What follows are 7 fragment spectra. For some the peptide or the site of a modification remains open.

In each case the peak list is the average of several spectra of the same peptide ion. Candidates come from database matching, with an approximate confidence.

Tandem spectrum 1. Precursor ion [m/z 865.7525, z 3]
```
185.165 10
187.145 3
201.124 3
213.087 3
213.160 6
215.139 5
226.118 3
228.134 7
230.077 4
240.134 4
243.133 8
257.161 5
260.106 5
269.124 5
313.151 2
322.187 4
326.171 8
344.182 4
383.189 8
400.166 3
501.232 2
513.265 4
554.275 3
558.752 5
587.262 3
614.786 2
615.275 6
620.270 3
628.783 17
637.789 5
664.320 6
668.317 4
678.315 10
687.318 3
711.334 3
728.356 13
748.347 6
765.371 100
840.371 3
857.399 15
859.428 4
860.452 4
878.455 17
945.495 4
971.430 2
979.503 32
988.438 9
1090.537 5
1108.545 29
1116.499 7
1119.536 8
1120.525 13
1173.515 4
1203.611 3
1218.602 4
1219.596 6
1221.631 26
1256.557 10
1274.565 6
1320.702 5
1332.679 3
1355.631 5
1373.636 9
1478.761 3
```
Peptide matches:
- [+42.0106]-AKEDNIEM[+15.9949]QGTVLETLPNTMFR - 90%
Mods: acetylation on the N-terminus and oxidation on M8
Calculated mass: 2594.2356 Da
Bond coverage: 10 of 21
Labelled peaks:
* 185.165 = int(VL-CO)
* 187.145 = int(TL-CO)
* 201.124 = int(TV)
* 213.160 = int(VL)
* 215.139 = int(TL)
* 228.134 = int(NI)
* 230.077 = int(DN)
* 243.133 = int(IE)
* 313.151 = int(PNT)
* 322.187 = y(2)
* 326.171 = int(LET-H2O)
* 344.182 = int(LET)
* 383.189 = y(6)²⁺
* 554.275 = y(4)
* 668.317 = y(5)
* 748.347 = y(6)-NH3
* 765.371 = y(6)
* 860.452 = y(7)-H2O
* 878.455 = y(7)
* 979.503 = y(8)
* 1090.537 = y(9)-H2O
* 1108.545 = y(9)
* 1203.611 = y(10)-H2O
* 1221.631 = y(10)
* 1320.702 = y(11)
* 1478.761 = y(13)

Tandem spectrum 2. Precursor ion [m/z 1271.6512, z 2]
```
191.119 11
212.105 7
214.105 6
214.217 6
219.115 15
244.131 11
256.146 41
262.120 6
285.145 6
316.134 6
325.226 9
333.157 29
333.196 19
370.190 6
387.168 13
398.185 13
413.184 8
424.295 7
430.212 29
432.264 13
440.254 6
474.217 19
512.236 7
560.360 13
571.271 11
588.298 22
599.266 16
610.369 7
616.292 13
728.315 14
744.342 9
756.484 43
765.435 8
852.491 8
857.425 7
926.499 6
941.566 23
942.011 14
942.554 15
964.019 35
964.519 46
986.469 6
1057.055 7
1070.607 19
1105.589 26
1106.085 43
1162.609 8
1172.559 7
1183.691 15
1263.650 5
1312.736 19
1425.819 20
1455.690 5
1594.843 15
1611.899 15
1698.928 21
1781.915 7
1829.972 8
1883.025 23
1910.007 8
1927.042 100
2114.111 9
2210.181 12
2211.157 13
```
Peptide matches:
- AFNPWPMSWLEIEGQPVKVWK - 99%
Mods: none
Calculated mass: 2541.2879 Da
Bond coverage: 16 of 20
Labelled peaks:
* 191.119 = a(2)
* 212.105 = int(NP)
* 219.115 = b(2)
* 262.120 = int(FN)
* 316.134 = b(3)-NH3
* 325.226 = int(PVK)
* 333.157 = b(3)
* 333.196 = y(2)
* 398.185 = int(NPW)
* 413.184 = b(4)-NH3
* 424.295 = int(PVKV)
* 430.212 = b(4)
* 432.264 = y(3)
* 512.236 = int(PWPM)
* 560.360 = y(4)
* 588.298 = a(5)
* 599.266 = b(5)-NH3
* 610.369 = int(PVKVW)
* 616.292 = b(5)
* 744.342 = int(PMSWLE)
* 756.484 = y(6)
* 941.566 = y(8)
* 942.554 = y(8) M+1
* 964.019 = y(16)²⁺
* 964.519 = y(16)²⁺ M+1
* 1057.055 = y(17)²⁺
* 1070.607 = y(9)
* 1162.609 = y(19)²⁺
* 1183.691 = y(10)
* 1312.736 = y(11)
* 1425.819 = y(12)
* 1455.690 = b(12)-NH3
* 1611.899 = y(13)
* 1698.928 = y(14)
* 1829.972 = y(15)
* 1910.007 = y(16)-NH3
* 1927.042 = y(16)

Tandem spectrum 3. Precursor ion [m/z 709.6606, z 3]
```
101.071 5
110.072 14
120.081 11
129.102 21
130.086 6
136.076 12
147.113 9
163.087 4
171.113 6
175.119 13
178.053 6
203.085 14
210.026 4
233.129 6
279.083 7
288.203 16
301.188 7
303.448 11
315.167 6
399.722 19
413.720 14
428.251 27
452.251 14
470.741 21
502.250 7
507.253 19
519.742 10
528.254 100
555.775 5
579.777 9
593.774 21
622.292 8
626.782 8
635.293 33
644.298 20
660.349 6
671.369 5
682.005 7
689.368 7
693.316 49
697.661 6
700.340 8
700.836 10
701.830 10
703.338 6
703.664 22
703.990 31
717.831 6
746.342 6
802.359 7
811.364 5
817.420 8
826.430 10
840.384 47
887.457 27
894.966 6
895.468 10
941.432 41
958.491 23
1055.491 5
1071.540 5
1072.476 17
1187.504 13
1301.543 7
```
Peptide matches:
- AGFRLGSHNDMTFGEGTSSR - 99%
Mods: none
Calculated mass: 2125.9599 Da
Bond coverage: 10 of 19
Labelled peaks:
* 101.071 = a(2)
* 110.072 = imm. H
* 120.081 = imm. F
* 171.113 = int(LG)
* 175.119 = y(1)
* 413.720 = b(8)²⁺
* 470.741 = b(9)²⁺
* 507.253 = y(5)
* 519.742 = b(10)-NH3²⁺
* 528.254 = b(10)²⁺
* 593.774 = b(11)²⁺
* 635.293 = b(12)-H2O²⁺
* 644.298 = b(12)²⁺
* 689.368 = b(7)
* 693.316 = y(7)
* 703.990 = p-NH3³⁺
* 717.831 = b(13)²⁺
* 746.342 = b(14)²⁺
* 802.359 = b(15)-NH3²⁺
* 826.430 = b(8)
* 840.384 = y(8)
* 941.432 = y(9)
* 1055.491 = b(10)
* 1072.476 = y(10)
* 1187.504 = y(11)
* 1301.543 = y(12)

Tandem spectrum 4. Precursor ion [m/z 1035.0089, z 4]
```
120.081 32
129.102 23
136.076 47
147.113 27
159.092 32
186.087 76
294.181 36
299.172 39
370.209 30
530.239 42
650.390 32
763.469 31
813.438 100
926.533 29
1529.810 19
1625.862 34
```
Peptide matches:
- ANIAC[+57.0215]PSILDYSILNDNGSMFNTPPTFAWYLSGLVFK - 90%
Mods: carbamidomethylation on C5
Calculated mass: 4136.0064 Da
Bond coverage: 10 of 36
Labelled peaks:
* 120.081 = imm. F
* 129.102 = y(1)-H2O
* 136.076 = imm. Y
* 147.113 = y(1)
* 159.092 = imm. W
* 186.087 = b(2)
* 294.181 = y(2)
* 299.172 = b(3)
* 370.209 = b(4)
* 530.239 = b(5)
* 650.390 = y(6)
* 763.469 = y(7)
* 813.438 = y(14)²⁺
* 926.533 = y(8)
* 1625.862 = y(14)

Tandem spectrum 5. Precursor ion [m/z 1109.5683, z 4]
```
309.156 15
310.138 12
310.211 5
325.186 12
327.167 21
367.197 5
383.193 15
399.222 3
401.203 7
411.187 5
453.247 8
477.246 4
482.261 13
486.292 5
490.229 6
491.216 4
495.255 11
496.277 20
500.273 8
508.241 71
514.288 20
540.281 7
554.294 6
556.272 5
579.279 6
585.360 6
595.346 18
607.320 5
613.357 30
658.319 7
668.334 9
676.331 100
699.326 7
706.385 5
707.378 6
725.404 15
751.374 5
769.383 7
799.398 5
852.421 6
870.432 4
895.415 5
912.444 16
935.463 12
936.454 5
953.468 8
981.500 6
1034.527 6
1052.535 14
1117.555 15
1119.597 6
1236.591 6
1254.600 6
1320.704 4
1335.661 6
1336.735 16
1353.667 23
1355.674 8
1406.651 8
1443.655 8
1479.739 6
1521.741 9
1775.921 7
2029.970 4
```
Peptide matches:
- ADLTLVPVQQTAVPVQASGGATTTVPSTSPTQVN[+0.9840]PSSAVPAPTQY - 90%
Mods: deamidation on N34
Calculated mass: 4434.2442 Da
Bond coverage: 11 of 44
Labelled peaks:
* 309.156 = int(PTQ-H2O)
* 310.138 = y(2)
* 310.211 = int(LVP)
* 325.186 = int(PVQ)
* 327.167 = int(PTQ)
* 367.197 = int(PAPT)
* 383.193 = b(4)-H2O
* 399.222 = int(TTVP)
* 401.203 = b(4)
* 411.187 = y(3)
* 453.247 = int(PVQQ)
* 486.292 = a(5)
* 490.229 = y(4)-H2O
* 491.216 = y(4)-NH3
* 495.255 = int(PAPTQ)
* 496.277 = b(5)-H2O
* 508.241 = y(4)
* 514.288 = b(5)
* 540.281 = int(PVQASG)
* 554.294 = int(PVQQT)
* 579.279 = y(5)
* 585.360 = a(6)
* 595.346 = b(6)-H2O
* 613.357 = b(6)
* 658.319 = y(6)-H2O
* 676.331 = y(6)
* 1117.555 = y(11)
* 1336.735 = b(13)
* 2029.970 = y(20)

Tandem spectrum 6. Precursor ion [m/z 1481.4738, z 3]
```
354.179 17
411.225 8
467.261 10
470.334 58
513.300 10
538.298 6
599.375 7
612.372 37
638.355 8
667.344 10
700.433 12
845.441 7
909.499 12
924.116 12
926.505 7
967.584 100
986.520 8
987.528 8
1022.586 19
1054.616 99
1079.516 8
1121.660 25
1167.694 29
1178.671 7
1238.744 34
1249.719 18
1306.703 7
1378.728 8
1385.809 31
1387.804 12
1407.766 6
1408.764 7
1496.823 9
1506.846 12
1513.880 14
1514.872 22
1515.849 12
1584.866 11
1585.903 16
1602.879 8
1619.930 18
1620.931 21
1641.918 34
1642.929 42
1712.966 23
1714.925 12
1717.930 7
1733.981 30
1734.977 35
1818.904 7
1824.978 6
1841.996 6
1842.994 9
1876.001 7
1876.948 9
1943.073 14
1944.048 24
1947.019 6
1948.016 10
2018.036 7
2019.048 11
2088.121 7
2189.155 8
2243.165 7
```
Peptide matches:
- AIAKEVPEAIVGAGTVLN[+0.9840]PQQLAEVTEAGAQFAISPGLTEPLLK - 99%
Mods: deamidation on N18
Calculated mass: 4441.3996 Da
Bond coverage: 27 of 43
Labelled peaks:
* 354.179 = int(PQQ)
* 411.225 = b(8)-NH3²⁺
* 467.261 = int(PQQL)
* 470.334 = y(4)
* 513.300 = b(5)
* 538.298 = int(PQQLA)
* 599.375 = y(5)
* 612.372 = b(6)
* 667.344 = int(PQQLAE)
* 700.433 = y(6)
* 909.499 = b(9)
* 967.584 = y(9)
* 1022.586 = b(10)
* 1054.616 = y(10)
* 1121.660 = b(11)
* 1167.694 = y(11)
* 1178.671 = b(12)
* 1238.744 = y(12)
* 1249.719 = b(13)
* 1306.703 = b(14)
* 1385.809 = y(13)
* 1407.766 = b(15)
* 1408.764 = b(15) M+1
* 1496.823 = y(14)-NH3
* 1506.846 = b(16)
* 1513.880 = y(14)
* 1514.872 = y(14) M+1
* 1584.866 = y(15)
* 1602.879 = b(32)²⁺
* 1619.930 = b(17)
* 1620.931 = b(17) M+1
* 1641.918 = y(16)
* 1642.929 = y(16) M+1
* 1712.966 = y(17)
* 1717.930 = b(18)-NH3
* 1734.977 = b(18)
* 1824.978 = y(18)-NH3
* 1841.996 = y(18)
* 1842.994 = y(18) M+1
* 1943.073 = y(19)
* 1944.048 = y(19) M+1
* 2088.121 = b(21)

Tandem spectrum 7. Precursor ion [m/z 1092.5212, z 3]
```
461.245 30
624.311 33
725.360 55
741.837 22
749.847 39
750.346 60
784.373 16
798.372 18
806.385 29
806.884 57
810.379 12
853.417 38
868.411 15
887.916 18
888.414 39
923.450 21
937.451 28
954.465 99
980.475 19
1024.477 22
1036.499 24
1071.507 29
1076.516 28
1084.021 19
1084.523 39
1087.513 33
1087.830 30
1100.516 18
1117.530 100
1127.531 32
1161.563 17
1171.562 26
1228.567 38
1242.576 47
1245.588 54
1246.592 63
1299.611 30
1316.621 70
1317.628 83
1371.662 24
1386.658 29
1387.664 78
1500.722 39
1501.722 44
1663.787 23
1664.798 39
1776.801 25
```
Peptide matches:
- AETYTGGLKYDAN[+0.9840]NIYLAAQYTQTYNATR - 50%
- AETYTGGLKYDANN[+0.9840]IYLAAQYTQTYNATR - 40%
Labelled peaks (best match):
* 461.245 = y(4)
* 624.311 = y(5)
* 725.360 = y(6)
* 741.837 = b(14)-NH3²⁺
* 750.346 = b(14)²⁺
* 798.372 = b(15)-NH3²⁺
* 806.884 = b(15)²⁺
* 853.417 = y(7)
* 888.414 = b(16)²⁺
* 937.451 = y(8)-NH3
* 954.465 = y(8)
* 980.475 = b(18)²⁺
* 1071.507 = b(20)-NH3²⁺
* 1084.523 = b(10)
* 1087.513 = y(19)-H2O²⁺
* 1100.516 = y(9)-NH3
* 1117.530 = y(9)
* 1161.563 = b(21)²⁺
* 1228.567 = y(10)-NH3
* 1245.588 = y(10)
* 1246.592 = y(10) M+1
* 1299.611 = y(11)-NH3
* 1316.621 = y(11)
* 1317.628 = b(24)-H2O²⁺
* 1387.664 = y(12)
* 1500.722 = y(13)
* 1501.722 = y(13) M+1
* 1663.787 = y(14)
* 1664.798 = y(14) M+1

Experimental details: The sample was taken from Escherichia coli. Ion dissociation was performed by HCD.